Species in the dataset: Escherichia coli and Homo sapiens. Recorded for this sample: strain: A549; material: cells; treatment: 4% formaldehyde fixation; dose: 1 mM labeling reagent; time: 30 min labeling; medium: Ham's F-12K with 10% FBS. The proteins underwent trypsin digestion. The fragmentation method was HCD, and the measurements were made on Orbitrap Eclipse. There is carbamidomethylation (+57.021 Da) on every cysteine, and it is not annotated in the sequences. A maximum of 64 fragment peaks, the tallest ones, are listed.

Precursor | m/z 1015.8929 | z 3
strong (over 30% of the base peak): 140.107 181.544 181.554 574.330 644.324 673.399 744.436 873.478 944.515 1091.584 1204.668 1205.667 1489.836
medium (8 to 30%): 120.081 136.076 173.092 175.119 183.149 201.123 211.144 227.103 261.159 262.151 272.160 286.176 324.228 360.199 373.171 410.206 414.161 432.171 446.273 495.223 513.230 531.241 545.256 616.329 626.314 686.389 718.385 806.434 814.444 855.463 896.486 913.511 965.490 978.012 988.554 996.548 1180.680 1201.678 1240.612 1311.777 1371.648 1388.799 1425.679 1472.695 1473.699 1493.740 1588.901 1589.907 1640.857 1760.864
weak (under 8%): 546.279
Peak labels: y1 = 175.119, y2 = 262.151, y3 = 446.273, y4 = 574.330, y5 = 673.399, y6 = 744.436, y7 = 873.478, y8 = 944.515, y9 = 1091.584, y10 = 1204.668, y11 = 1388.799, y12 = 1489.836, y13 = 1588.901, y20^2 = 1201.678, b2 = 173.092, b3 = 272.160, b6 = 531.241, b7 = 644.324, y7-18 = 855.463, y11-17^2 = 686.389, b6-18 = 513.230, b7-18 = 626.314, b16-17 = 1640.857, a7 = 616.329, internal-IP-28 = 183.149, internal-VT = 201.123, internal-IP = 211.144, internal-LF = 261.159, internal-TK(+56.03) = 286.176, internal-IPL = 324.228, internal-AVDS = 373.171, imm(F) = 120.081, y10+i = 1205.667, y13+i = 1589.907
Rank 1: TAVDSGIPLLTNFQVTK(+56.03)LFAEAVQK(+56.03)SR
Probability correct: 0.90
Modified residues: propionylation on K17 and propionylation on K25; Explained intensity: 67%; Observed mass: 3044.657 Da